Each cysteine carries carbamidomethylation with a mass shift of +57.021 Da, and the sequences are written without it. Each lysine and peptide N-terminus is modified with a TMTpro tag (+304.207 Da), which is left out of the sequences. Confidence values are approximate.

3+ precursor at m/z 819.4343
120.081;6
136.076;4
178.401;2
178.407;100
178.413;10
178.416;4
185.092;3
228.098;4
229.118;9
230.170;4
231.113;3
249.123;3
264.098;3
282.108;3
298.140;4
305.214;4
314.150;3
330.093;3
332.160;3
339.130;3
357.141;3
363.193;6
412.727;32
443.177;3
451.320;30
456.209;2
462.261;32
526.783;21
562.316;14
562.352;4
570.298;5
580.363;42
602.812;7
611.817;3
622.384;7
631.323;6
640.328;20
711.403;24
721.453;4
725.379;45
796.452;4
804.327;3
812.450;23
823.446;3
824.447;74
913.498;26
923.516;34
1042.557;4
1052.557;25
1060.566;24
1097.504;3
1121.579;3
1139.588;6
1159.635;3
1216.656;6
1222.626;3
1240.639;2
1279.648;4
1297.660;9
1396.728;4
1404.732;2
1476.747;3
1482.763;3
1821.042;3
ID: GAEYVVESTGVFTTMEK
Reliability: almost certain, 99%
Formula: C97[13C]14H176N20[15N]4O35S; Monoisotopic mass: 2455.2802 Da; Mass error: +0.4 ppm; Backbone bonds with an ion: 14 of 16; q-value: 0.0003; Protein match: Glyceraldehyde-3-phosphate dehydrogenase (GAPDH, P04406); Precursor neutral mass: 2455.281 Da; Peptide ends: one end was not made by the enzyme; Residues whose order the peaks leave open: G1-E3
Labelled peaks: 824.447 = b5, 725.379 = b4, 580.363 = y2, 923.516 = b6, 451.320 = y1, 913.498 = y5, 1052.557 = b7, 1060.566 = y6, 711.403 = y3, 812.450 = y4, 562.316 = b3, 229.118 = int. VE, 1297.660 = b10, 120.081 = immonium F, 1216.656 = y8, 1139.588 = b8, 1279.648 = b10-H2O, 1042.557 = y6-H2O, 1396.728 = b11, 136.076 = immonium Y, 562.352 = y2-H2O, 305.214 = tag ion, 796.452 = a5, 1159.635 = y7, 1121.579 = b8-H2O, 231.113 = int. FT-H2O, 249.123 = int. FT, 1222.626 = b9-H2O, 1404.732 = y10, 1240.639 = b9

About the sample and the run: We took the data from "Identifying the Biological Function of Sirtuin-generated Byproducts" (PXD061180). The sample originates from Homo sapiens. The digesting enzyme was trypsin. Instrument = Orbitrap Fusion Lumos; fragmentation = HCD.